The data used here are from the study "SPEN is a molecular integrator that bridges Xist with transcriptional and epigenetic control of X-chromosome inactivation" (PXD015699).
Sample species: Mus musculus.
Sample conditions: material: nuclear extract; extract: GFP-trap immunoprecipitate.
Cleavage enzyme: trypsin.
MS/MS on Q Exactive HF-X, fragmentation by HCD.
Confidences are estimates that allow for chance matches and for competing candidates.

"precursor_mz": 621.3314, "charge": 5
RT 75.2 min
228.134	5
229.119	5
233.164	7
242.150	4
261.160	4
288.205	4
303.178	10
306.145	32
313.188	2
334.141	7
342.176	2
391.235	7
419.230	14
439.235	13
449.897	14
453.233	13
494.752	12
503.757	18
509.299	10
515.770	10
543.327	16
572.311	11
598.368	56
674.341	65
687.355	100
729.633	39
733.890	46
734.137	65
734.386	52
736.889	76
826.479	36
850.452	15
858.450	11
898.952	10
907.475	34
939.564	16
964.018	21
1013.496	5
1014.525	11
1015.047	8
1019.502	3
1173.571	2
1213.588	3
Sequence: AVPGELRTNHTLNNLVETLLREEAEGAR
Estimated confidence: probable
Close rivals: none found
Mods: none
Monoisotopic mass: 3101.6218 Da
Explained intensity: 32%
Bonds covered: 8 of 27
Protein: E3 ubiquitin-protein ligase TRIM35 (Trim35, Q8C006)
Precursor neutral mass: 3101.621 Da
Residues whose order the peaks leave open: A1-T11, N14-L15, E17-T18, L20-E25, G26-R28
Labelled peaks: 303.18 -> y_3; 515.77 -> y_9++; 572.31 -> y_10++; 687.36 -> y_12++; 736.89 -> y_13++; 850.45 -> y_15++; 907.48 -> y_16++; 964.02 -> y_17++; 1013.50 -> y_9-NH3; 342.18 -> int. LNN